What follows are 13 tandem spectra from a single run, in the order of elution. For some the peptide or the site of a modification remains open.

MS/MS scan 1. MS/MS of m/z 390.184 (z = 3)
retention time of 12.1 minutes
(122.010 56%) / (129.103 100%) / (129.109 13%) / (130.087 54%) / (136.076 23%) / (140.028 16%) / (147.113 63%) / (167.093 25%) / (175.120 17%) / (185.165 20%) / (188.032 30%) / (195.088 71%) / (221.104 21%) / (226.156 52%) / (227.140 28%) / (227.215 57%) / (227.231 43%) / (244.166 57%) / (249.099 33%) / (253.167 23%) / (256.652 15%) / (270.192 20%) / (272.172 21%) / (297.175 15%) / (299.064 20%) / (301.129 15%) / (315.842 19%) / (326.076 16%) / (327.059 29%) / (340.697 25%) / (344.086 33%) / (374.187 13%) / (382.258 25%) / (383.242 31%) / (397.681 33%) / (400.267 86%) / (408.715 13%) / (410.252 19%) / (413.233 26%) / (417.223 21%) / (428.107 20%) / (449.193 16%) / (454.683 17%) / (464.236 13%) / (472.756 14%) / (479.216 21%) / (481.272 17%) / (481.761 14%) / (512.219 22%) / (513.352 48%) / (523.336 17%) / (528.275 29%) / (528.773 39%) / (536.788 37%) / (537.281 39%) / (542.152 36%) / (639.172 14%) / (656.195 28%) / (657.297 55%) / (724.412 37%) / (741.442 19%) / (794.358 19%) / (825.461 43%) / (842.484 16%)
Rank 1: unknown

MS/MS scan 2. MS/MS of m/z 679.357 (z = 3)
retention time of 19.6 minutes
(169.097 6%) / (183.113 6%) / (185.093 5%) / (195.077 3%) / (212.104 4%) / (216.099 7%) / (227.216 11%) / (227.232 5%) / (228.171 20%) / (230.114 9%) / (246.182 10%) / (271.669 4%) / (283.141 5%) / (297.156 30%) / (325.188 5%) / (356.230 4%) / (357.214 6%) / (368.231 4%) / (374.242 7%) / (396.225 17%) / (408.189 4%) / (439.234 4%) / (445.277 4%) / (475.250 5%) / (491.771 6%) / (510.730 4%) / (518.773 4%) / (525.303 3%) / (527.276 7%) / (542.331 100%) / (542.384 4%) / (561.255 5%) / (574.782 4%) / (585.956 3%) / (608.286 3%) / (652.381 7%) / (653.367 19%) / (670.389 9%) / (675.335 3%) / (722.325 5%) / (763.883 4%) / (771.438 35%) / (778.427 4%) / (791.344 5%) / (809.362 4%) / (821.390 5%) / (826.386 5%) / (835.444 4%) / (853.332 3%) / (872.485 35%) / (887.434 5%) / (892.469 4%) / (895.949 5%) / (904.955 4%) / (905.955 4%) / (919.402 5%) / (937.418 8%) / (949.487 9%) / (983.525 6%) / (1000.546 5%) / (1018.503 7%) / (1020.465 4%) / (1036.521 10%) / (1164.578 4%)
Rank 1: VKPAGGPGGGGGGSQTTQPAQVK
Conf.: 0.99
Backbone bonds with an ion: 14 of 22; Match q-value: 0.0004; Species: Danio rerio
Assigned peaks:
246.182: y2
374.242: y3
445.277: y4
542.331: y5
271.669: y5^2+
670.389: y6
771.438: y7
872.485: y8
1000.546: y9
763.883: y17^2+
904.955: y21^2+
228.171: b2
778.427: b10
835.444: b11
892.469: b12
949.487: b13
475.250: b13^2+
1036.521: b14
1164.578: b15
895.949: b21^2+
356.230: y3-H2O
357.214: y3-NH3
525.303: y5-NH3
653.367: y6-NH3
983.525: y9-NH3
491.771: y9-H2O^2+
1018.503: b14-H2O
887.434: b21-NH3^2+
169.097: int. PA
212.104: int. GGP
216.099: int. SQ
230.114: int. QT
283.141: int. PAGG
297.156: int. QPA
396.225: int. PAQV

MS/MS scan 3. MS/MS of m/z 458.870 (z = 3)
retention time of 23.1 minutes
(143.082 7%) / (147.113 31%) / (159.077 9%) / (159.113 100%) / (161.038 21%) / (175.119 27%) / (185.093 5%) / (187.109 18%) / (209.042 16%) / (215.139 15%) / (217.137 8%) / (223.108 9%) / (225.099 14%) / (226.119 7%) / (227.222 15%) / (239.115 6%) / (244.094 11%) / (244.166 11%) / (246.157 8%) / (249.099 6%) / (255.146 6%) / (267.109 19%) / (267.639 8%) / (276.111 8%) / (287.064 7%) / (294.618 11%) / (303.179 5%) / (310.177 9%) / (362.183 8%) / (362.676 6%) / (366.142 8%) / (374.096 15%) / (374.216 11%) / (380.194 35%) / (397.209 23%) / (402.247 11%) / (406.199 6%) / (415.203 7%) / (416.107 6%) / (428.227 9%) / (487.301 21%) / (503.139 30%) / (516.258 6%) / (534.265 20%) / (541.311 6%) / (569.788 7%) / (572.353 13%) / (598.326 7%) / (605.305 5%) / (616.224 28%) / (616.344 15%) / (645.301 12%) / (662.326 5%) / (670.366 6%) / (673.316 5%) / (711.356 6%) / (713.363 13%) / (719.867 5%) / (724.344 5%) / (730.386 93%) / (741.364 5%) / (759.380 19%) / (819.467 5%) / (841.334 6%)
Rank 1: SC[+45.9877]HELPQHSYK
Conf.: 0.90
Assigned peaks:
147.113: y1
310.177: y2
397.209: y3
534.265: y4
267.639: y4^2+
662.326: y5
759.380: y6
380.194: y6^2+
569.788: y9^2+
374.096: b3
503.139: b4
616.224: b5
841.334: b7
516.258: y4-H2O
645.301: y5-NH3
741.364: y6-H2O
428.227: y7-NH3^2+
209.042: a2
416.107: int. C[+45.9877]HE

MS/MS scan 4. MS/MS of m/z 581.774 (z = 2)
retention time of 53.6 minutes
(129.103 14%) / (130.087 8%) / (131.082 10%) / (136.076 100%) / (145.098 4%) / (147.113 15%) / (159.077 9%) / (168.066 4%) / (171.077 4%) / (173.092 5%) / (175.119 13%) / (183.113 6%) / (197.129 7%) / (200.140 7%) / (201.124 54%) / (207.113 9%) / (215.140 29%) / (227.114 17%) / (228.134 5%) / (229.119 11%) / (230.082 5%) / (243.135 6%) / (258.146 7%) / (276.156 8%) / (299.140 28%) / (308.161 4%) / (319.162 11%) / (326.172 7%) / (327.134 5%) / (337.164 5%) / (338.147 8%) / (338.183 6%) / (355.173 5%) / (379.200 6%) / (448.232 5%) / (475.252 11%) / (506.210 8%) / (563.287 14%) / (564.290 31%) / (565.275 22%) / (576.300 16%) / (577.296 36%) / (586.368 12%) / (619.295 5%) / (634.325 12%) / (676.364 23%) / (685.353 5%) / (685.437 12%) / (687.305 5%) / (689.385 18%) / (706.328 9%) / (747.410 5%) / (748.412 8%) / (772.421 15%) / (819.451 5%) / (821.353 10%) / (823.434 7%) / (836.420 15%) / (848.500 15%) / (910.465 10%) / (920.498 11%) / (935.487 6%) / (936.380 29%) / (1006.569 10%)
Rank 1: YYM[Oxidation]LTGVGDK
Conf.: 0.80
Assigned peaks:
147.113: y1
319.162: y3
475.252: y5
576.300: y6
689.385: y7
836.420: y8
327.134: b2
129.103: y1-H2O
130.087: y1-NH3
772.421: y8-CH4SO
935.487: y9-CH4SO
299.140: a2
258.146: int. TGV
136.076: imm Y

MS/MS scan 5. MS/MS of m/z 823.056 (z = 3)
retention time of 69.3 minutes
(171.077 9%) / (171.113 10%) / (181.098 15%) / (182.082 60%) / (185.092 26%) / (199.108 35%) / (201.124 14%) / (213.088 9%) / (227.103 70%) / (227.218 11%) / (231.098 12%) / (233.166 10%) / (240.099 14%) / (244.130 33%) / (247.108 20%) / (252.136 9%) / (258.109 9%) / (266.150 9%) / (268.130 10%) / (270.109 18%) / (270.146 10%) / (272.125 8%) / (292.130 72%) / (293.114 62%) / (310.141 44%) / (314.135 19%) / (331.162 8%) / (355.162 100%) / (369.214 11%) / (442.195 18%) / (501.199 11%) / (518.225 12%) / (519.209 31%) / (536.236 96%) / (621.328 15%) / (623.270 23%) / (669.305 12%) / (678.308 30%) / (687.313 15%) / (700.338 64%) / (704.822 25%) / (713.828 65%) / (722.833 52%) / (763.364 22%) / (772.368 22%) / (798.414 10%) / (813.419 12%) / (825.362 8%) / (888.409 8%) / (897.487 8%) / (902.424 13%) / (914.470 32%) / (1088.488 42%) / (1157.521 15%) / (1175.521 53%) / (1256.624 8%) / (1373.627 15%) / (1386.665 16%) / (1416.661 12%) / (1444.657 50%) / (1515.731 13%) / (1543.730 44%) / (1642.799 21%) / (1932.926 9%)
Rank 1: GTETEEVRADSPTAVVTTSPEQY
Conf.: 0.99
Backbone bonds with an ion: 11 of 22; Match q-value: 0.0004; Species: Danio rerio
Assigned peaks:
182.082: y1
310.141: y2
536.236: y4
623.270: y5
825.362: y7
902.424: b8
1088.488: b10
1175.521: b11
1373.627: b13
687.313: b13^2+
1444.657: b14
722.833: b14^2+
1543.730: b15
772.368: b15^2+
1642.799: b16
292.130: y2-H2O
293.114: y2-NH3
518.225: y4-H2O
519.209: y4-NH3
1932.926: y18-NH3
270.109: b3-H2O
1157.521: b11-H2O
678.308: b13-H2O^2+
713.828: b14-H2O^2+
763.364: b15-H2O^2+
1416.661: a14
1515.731: a15
171.113: int. AV
181.098: int. PT-H2O
185.092: int. SP
199.108: int. PT
201.124: int. VT
213.088: int. TE-H2O
227.103: int. PE
231.098: int. TE
240.099: int. EQ-H2O
252.136: int. PTA-H2O
258.109: int. EQ
270.146: int. PTA
314.135: int. SPE
355.162: int. PEQ
369.214: int. PTAV
442.195: int. SPEQ

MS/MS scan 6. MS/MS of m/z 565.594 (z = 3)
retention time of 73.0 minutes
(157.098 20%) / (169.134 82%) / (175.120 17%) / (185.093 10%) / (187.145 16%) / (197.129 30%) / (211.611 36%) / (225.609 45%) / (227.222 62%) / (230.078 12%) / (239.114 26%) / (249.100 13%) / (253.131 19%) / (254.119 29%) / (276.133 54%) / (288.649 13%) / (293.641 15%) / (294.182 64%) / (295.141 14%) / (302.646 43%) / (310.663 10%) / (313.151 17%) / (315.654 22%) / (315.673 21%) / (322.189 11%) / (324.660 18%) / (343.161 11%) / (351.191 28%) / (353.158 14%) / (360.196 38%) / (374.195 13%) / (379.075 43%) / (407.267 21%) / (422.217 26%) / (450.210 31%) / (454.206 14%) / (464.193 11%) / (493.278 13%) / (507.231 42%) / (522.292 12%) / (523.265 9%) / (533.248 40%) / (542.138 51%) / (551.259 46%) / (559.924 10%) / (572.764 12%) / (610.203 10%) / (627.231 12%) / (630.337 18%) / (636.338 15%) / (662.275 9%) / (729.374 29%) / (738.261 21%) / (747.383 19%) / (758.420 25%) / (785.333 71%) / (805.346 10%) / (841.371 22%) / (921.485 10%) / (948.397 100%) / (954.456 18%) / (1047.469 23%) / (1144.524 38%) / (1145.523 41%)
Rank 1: PSQHTPVYC[+45.9877]NDIFK
Conf.: 0.90
Assigned peaks:
294.182: y2
407.267: y3
522.292: y4
636.338: y5
785.333: y6
948.397: y7
1047.469: y8
1144.524: y9
572.764: y9^2+
185.093: b2
313.151: b3
450.210: b4
225.609: b4^2+
551.259: b5
276.133: b5^2+
324.660: b6^2+
747.383: b7
374.195: b7^2+
295.141: b3-H2O
533.248: b5-H2O
315.654: b6-H2O^2+
729.374: b7-H2O
157.098: a2
422.217: a4
523.265: a5
559.924: precursor-NH3^3+
169.134: int. PV-CO
197.129: int. PV
230.078: int. ND
239.114: int. HT
343.161: int. NDI
353.158: int. SQH
360.196: int. PVY
379.075: int. C[+45.9877]ND
454.206: int. SQHT
542.138: int. YC[+45.9877]ND
738.261: int. PVYC[+45.9877]ND
1145.523: y9 isotope

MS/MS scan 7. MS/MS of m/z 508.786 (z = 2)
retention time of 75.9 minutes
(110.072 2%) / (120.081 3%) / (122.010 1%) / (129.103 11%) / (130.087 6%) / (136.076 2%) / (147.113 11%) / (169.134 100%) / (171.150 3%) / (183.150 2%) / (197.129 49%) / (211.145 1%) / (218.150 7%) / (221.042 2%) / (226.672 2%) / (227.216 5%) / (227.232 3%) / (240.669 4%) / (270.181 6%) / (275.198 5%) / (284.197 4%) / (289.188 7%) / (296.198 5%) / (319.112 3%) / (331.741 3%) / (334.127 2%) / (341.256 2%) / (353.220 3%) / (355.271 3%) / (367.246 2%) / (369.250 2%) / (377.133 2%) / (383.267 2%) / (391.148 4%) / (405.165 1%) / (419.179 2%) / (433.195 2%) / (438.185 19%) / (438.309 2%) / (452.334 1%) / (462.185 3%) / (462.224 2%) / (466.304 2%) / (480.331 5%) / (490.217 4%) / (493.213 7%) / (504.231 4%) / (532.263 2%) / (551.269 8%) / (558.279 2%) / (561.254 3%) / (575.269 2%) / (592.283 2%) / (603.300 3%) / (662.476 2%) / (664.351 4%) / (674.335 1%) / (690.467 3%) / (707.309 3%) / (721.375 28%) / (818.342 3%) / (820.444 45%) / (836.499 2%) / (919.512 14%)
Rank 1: PVVGLIC[+45.9877]AAK
Conf.: 0.90
Assigned peaks:
147.113: y1
218.150: y2
289.188: y3
438.185: y4
551.269: y5
664.351: y6
721.375: y7
820.444: y8
919.512: y9
197.129: b2
296.198: b3
353.220: b4
466.304: b5
129.103: y1-H2O
130.087: y1-NH3
169.134: a2
438.309: a5
221.042: int. C[+45.9877]A
270.181: int. VGL
284.197: int. GLI
334.127: int. IC[+45.9877]A
369.250: int. VVGL
383.267: int. VGLI
405.165: int. IC[+45.9877]AA
433.195: int. GLIC[+45.9877]

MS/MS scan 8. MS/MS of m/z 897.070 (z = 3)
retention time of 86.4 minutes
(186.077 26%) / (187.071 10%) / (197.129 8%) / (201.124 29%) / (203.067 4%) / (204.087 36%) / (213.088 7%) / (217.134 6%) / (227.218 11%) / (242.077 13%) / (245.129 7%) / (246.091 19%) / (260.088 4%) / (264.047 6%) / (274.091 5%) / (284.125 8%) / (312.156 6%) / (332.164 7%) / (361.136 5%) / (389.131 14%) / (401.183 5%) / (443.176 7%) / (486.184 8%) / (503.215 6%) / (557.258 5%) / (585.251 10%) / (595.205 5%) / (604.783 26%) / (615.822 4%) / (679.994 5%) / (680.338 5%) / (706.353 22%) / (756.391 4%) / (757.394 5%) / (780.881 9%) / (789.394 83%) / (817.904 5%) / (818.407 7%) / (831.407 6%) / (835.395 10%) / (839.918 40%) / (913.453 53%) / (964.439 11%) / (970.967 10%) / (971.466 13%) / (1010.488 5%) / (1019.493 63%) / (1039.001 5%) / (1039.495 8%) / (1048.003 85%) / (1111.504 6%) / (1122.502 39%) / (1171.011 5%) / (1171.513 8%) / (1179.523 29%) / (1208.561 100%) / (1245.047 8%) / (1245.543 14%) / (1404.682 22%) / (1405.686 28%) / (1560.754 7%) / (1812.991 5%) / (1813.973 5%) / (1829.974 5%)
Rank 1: SLMNC[+45.9877]GPDFTPSYANLGR[+14.0157]QSSGGGGR
Conf.: 0.30
Assigned peaks:
615.822: y13^2+
789.394: y16^2+
839.918: y17^2+
913.453: y18^2+
970.967: y19^2+
1019.493: y20^2+
1048.003: y21^2+
1122.502: y22^2+
1179.523: y23^2+
1245.047: y24^2+
201.124: b2
332.164: b3
595.205: b5
1560.754: y16-NH3
780.881: y16-NH3^2+
831.407: y17-NH3^2+
1010.488: y20-H2O^2+
1039.001: y21-H2O^2+
1039.495: y21-NH3^2+
1171.011: y23-NH3^2+
213.088: int. PD
246.091: int. MN
264.047: int. NC[+45.9877]
971.466: y19^2+ isotope
1171.513: y23-NH3^2+ isotope
1245.543: y24^2+ isotope

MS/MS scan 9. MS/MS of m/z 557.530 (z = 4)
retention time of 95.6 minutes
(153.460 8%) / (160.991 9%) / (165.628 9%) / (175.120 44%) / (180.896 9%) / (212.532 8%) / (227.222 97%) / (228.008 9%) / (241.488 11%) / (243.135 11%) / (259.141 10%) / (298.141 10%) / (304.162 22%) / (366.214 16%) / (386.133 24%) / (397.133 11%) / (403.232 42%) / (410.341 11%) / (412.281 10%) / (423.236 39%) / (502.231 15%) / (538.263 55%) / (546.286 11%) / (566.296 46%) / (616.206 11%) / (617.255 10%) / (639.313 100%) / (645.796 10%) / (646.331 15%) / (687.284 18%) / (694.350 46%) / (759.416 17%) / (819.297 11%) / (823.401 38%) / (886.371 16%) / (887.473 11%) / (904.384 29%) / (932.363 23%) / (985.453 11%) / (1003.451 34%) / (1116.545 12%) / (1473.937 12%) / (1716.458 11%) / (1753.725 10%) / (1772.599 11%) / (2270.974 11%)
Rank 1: FQTSHSDTVLSSLEQYVER via the M+1 peak
Conf.: 0.90
Backbone bonds with an ion: 10 of 18; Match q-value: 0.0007; Species: Danio rerio
Assigned peaks:
175.120: y1
304.162: y2
403.232: y3
566.296: y4
694.350: y5
823.401: y6
904.384: b8
1003.451: b9
502.231: b9^2+
1116.545: b10
645.796: b12^2+
886.371: b8-H2O
985.453: b9-H2O

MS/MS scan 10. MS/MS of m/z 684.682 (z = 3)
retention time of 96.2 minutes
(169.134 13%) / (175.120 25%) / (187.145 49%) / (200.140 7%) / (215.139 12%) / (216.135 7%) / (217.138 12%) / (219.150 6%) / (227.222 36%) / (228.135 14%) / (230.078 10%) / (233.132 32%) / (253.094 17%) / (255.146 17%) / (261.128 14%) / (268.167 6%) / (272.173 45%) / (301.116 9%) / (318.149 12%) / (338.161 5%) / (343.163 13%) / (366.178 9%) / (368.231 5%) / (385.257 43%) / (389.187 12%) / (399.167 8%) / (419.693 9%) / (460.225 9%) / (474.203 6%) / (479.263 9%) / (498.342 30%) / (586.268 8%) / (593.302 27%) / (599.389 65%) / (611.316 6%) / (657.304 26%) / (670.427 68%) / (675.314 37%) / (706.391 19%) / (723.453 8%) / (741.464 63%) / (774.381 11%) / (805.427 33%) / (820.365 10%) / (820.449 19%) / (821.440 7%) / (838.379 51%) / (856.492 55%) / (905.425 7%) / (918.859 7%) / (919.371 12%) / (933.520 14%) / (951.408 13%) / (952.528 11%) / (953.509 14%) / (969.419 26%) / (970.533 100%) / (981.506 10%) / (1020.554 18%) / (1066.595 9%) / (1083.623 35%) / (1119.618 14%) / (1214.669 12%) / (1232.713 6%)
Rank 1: M[Oxidation]IGAAGSAYMINDAATILPR
Conf.: 0.99
Backbone bonds with an ion: 16 of 19; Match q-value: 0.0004
Assigned peaks:
175.120: y1
272.173: y2
385.257: y3
498.342: y4
599.389: y5
670.427: y6
741.464: y7
856.492: y8
970.533: y9
1083.623: y10
1214.669: y11
261.128: b2
318.149: b3
389.187: b4
460.225: b5
675.314: b8
838.379: b9
969.419: b10
255.146: y2-NH3
368.231: y3-NH3
723.453: y7-H2O
952.528: y9-H2O
953.509: y9-NH3
1066.595: y10-NH3
586.268: b7-H2O
611.316: b8-CH4SO
657.304: b8-H2O
774.381: b9-CH4SO
820.365: b9-H2O
905.425: b10-CH4SO
951.408: b10-H2O
233.132: a2
187.145: int. TI-CO
200.140: int. IN-CO
215.139: int. TI
228.135: int. IN
230.078: int. ND
301.116: int. NDA
343.163: int. IND
474.203: int. MIND

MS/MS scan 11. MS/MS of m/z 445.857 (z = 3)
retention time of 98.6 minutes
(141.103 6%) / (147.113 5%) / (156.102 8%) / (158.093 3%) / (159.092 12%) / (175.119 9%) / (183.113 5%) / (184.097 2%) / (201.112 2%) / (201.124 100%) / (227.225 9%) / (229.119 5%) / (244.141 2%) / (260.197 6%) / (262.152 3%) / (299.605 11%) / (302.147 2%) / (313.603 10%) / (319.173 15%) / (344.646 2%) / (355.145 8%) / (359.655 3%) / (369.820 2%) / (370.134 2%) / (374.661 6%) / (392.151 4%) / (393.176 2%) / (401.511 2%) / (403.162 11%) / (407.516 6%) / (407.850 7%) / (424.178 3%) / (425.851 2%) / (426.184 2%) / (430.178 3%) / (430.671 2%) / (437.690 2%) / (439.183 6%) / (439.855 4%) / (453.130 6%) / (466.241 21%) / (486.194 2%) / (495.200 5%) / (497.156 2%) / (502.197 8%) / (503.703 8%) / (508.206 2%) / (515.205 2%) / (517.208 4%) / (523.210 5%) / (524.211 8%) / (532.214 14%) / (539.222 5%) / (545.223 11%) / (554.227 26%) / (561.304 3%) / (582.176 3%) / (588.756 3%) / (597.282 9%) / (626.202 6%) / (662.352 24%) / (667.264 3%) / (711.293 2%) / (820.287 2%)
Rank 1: DITEEIMFGSR and a calcium ion in place of two protons (+37.947 Da), position not fixed by the fragments
Conf.: 0.90
Species: Danio rerio
Assigned peaks:
175.119: y1
262.152: y2
319.173: y3
466.241: y4
597.282: y5
439.183: y7^2+
503.703: y8^2+
554.227: y9^2+
369.820: y9^3+
407.516: y10^3+
229.119: b2
626.202: b5
158.093: y1-NH3
244.141: y2-H2O
302.147: y3-NH3
430.178: y7-H2O^2+
430.671: y7-NH3^2+
545.223: y9-H2O^2+
201.124: a2
439.855: precursor-H2O^3+
407.850: y10^3+ isotope

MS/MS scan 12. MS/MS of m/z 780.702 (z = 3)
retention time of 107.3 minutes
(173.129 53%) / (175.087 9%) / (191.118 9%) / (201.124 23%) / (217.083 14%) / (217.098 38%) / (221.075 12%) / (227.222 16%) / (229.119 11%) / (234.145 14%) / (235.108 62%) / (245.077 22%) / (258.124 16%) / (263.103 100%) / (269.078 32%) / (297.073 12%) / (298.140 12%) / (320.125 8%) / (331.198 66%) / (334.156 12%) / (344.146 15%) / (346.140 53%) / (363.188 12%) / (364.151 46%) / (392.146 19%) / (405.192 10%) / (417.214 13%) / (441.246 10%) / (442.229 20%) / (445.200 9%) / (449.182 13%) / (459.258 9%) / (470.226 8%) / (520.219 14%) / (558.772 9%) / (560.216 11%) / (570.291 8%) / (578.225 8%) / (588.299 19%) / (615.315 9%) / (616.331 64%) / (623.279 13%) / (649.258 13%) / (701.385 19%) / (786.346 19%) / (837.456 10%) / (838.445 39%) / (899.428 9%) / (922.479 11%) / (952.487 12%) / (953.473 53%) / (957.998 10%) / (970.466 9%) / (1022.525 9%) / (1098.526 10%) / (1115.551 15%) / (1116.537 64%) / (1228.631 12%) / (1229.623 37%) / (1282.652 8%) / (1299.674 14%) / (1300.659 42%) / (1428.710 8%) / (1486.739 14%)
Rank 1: no reliable match

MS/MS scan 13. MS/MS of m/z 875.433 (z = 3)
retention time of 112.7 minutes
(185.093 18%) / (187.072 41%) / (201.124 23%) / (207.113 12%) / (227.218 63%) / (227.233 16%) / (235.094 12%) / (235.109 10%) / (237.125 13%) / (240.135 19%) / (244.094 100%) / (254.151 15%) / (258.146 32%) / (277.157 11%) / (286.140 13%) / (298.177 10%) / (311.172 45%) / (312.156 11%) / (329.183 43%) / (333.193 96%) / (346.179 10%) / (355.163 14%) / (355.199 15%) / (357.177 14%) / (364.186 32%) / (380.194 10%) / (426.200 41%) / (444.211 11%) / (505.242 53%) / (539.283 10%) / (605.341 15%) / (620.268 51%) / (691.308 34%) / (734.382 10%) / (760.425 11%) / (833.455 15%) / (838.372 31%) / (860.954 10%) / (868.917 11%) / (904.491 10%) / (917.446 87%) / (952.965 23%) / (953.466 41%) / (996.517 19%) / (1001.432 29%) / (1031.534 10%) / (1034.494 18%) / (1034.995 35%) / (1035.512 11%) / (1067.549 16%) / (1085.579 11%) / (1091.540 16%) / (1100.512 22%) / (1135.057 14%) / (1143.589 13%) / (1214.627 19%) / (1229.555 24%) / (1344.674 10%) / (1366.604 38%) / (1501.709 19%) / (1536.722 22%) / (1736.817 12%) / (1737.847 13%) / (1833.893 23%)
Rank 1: ADGLSLYAPSLGLHEVYFAN[Deamidated]GDWK
Conf.: 0.99
Backbone bonds with an ion: 18 of 23; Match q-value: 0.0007; Species: Danio rerio
Assigned peaks:
333.193: y2
505.242: y4
620.268: y5
691.308: y6
838.372: y7
1001.432: y8
1100.512: y9
1229.555: y10
1366.604: y11
1536.722: y13
1736.817: y15
868.917: y15^2+
1833.893: y16
917.446: y16^2+
952.965: y17^2+
1034.494: y18^2+
187.072: b2
244.094: b3
357.177: b4
444.211: b5
426.200: b5-H2O
539.283: b6-H2O
329.183: a4
185.093: int. PS
201.124: int. LS
207.113: int. YA-CO
235.109: int. YA
240.135: int. GLS-H2O
258.146: int. GLS
277.157: int. LY
286.140: int. DGL
298.177: int. PSL
346.179: int. SLY-H2O
355.199: int. PSLG
364.186: int. SLY
380.194: int. LHE
605.341: int. PSLGLH
953.466: y17^2+ isotope
1034.995: y18^2+ isotope

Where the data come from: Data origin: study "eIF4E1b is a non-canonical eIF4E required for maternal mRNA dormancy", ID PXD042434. Sample origin: Danio rerio. The study asks how the germline-specific cap-binding protein eIF4E1b stores and represses maternal mRNAs in zebrafish. Interaction partners were identified by anti-GFP immunoprecipitation with mass spectrometry from oocytes and embryos expressing GFP-tagged eIF4E1b or eIF4E1c, with wild-type lysates as bead controls. TMT proteomics of embryo stages and proteomics of mutant gonads were also performed. The digest was prepared with trypsin. Frag. method: HCD.